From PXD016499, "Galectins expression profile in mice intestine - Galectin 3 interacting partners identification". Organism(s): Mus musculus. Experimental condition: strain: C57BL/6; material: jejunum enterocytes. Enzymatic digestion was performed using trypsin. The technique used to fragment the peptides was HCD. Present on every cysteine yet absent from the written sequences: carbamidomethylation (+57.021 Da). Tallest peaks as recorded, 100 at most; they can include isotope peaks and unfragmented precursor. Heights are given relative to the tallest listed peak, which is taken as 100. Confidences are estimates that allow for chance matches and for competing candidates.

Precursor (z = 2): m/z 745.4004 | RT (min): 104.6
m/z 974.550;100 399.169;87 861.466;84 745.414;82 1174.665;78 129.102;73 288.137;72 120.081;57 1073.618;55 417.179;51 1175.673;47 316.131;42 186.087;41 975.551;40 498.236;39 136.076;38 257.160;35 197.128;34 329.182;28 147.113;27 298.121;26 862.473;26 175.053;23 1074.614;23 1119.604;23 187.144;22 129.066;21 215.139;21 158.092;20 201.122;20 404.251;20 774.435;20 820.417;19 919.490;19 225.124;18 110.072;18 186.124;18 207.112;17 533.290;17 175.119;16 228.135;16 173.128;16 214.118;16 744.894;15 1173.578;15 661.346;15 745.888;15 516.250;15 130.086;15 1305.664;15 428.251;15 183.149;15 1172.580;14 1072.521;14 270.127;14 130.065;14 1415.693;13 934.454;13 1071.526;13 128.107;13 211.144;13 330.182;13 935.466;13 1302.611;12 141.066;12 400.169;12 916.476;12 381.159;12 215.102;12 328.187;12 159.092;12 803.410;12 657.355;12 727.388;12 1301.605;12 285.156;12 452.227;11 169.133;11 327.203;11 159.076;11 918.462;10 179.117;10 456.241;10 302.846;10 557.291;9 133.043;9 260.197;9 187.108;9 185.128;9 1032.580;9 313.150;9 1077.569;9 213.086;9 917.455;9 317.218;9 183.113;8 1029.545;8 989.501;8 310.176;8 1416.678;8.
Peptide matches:
  [+42.0106]-CLTVLSLQESGLK	probable, 85%
Modifications: acetylation on the N-terminus; Formula: C64H112N16O22S; Calculated monoisotopic mass: 1488.7858 Da; Precursor mass error: +0.3 ppm; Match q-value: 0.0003
Assigned peaks:
y1-H2O	129.102
y1-NH3	130.086
immonium C(cam)	133.043
y1	147.113
int TV-CO	173.128
a1	175.053
int TV-H2O	183.113
int LT-CO	187.144
int LT-H2O	197.128
int TV	201.122
int LT	215.139
y2	260.197
a2	288.137
b2-H2O	298.121
b2	316.131
y3	317.218
int SLQ	329.182
int SLQ M+1	330.182
b3-H2O	399.169
b3-H2O M+1	400.169
y4	404.251
b3	417.179
b4-H2O	498.236
b4	516.250
y5	533.290
y6	661.346
y7	774.435
y8	861.466
y8 M+1	862.473
y9	974.550
y9 M+1	975.551
y10	1073.618
y10 M+1	1074.614
b10	1173.578
y11	1174.665
y11 M+1	1175.673